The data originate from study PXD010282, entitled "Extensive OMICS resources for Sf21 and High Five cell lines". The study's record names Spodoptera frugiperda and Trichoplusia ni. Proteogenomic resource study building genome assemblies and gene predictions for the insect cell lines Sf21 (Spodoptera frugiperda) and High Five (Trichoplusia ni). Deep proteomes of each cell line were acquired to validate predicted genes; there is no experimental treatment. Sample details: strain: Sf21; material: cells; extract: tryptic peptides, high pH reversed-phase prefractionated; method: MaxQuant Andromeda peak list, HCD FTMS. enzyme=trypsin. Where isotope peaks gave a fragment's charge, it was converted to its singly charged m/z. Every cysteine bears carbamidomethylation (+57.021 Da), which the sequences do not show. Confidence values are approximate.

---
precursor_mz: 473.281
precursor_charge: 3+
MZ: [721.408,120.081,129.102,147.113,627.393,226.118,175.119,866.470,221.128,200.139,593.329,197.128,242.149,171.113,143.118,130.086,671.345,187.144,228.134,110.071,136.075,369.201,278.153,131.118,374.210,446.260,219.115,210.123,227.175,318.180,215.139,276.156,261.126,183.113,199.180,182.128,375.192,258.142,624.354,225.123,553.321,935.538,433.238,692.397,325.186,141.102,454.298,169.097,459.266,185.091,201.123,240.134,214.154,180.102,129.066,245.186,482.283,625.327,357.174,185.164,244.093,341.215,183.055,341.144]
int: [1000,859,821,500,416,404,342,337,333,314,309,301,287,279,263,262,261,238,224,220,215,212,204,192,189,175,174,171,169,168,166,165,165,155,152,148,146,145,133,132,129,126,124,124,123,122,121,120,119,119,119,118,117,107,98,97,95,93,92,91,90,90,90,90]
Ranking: {"IQQLTLPAAIHGR": "firm"}
Modifications: none | Intensity explained: 22% | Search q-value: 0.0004 | Neutral mass: 1416.821 Da | Order not shown by the fragments: I1-Q2, Q3-L4, T5-L6, H11-G12
Assigned peaks: y(1) = 175.119, y(3) = 369.201, y(4) = 482.283, y(5) = 553.321, y(6) = 624.354, y(7) = 721.408, y(9) = 935.538, b(2) = 242.149, y(9)-H2O^2+ = 459.266, b(2)-NH3 = 225.123, a(2) = 214.154, internal PAA = 240.134, Imm-H = 110.071